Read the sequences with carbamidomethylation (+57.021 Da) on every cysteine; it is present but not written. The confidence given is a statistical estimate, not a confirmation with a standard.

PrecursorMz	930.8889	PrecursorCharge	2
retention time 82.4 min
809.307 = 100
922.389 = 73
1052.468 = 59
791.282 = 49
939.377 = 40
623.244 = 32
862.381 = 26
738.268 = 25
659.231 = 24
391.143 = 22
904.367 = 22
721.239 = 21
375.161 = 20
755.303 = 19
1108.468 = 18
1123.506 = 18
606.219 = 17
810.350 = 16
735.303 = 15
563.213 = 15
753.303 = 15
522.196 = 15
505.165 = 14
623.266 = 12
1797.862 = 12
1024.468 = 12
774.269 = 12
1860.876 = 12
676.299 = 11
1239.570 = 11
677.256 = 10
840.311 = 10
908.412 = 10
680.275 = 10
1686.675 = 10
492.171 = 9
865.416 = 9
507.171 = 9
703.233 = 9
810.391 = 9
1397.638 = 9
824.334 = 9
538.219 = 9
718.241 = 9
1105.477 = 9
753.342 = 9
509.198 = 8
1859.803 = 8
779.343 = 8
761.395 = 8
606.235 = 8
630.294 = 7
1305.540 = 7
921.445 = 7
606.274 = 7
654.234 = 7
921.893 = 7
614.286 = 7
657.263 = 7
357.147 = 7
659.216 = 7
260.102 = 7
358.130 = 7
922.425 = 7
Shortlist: {"VCMFSQWIADTM(ox)QNN": "99%"}
Modifications: oxidation on M12 | Bond coverage: 10 of 14 | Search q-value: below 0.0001 | Neutral mass: 1859.763 Da | Order taken from the database: V1-C2, S5-Q6, Q13-N15
Marked peaks:
809.307 = 100 (y_7)
922.389 = 73 (y_8)
1052.468 = 59 (b_8)
791.282 = 49 (none)
939.377 = 40 (b_7)
623.244 = 32 (y_5)
862.381 = 26 (none)
738.268 = 25 (y_6)
659.231 = 24 (none)
391.143 = 22 (b_3)
904.367 = 22 (none)
721.239 = 21 (y_6-NH3)
375.161 = 20 (y_3)
755.303 = 19 (none)
1108.468 = 18 (y_9)
1123.506 = 18 (b_9)
606.219 = 17 (y_5-NH3)
810.350 = 16 (none)
735.303 = 15 (none)
563.213 = 15 (none)
753.303 = 15 (b_6)
522.196 = 15 (y_4)
505.165 = 14 (y_4-NH3)
623.266 = 12 (none)
1797.862 = 12 (none)
1024.468 = 12 (a_8)
774.269 = 12 (none)
1860.876 = 12 (none)
676.299 = 11 (none)
1239.570 = 11 (none)
677.256 = 10 (none)
840.311 = 10 (none)
908.412 = 10 (none)
680.275 = 10 (none)
1686.675 = 10 (none)
492.171 = 9 (int(DTM(ox)Q))
865.416 = 9 (none)
507.171 = 9 (none)
703.233 = 9 (none)
810.391 = 9 (none)
1397.638 = 9 (none)
824.334 = 9 (none)
538.219 = 9 (b_4)
718.241 = 9 (none)
1105.477 = 9 (none)
753.342 = 9 (none)
509.198 = 8 (none)
1859.803 = 8 (none)
779.343 = 8 (none)
761.395 = 8 (none)
606.235 = 8 (none)
630.294 = 7 (none)
1305.540 = 7 (y_11-H2O)
921.445 = 7 (none)
606.274 = 7 (none)
654.234 = 7 (none)
921.893 = 7 (none)
614.286 = 7 (none)
657.263 = 7 (none)
357.147 = 7 (none)
659.216 = 7 (none)
260.102 = 7 (b_2)
358.130 = 7 (y_3-NH3)
922.425 = 7 (none)

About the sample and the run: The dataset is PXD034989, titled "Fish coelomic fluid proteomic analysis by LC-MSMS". Proteolytic enzyme: trypsin. Note that the instrument was timsTOF Pro.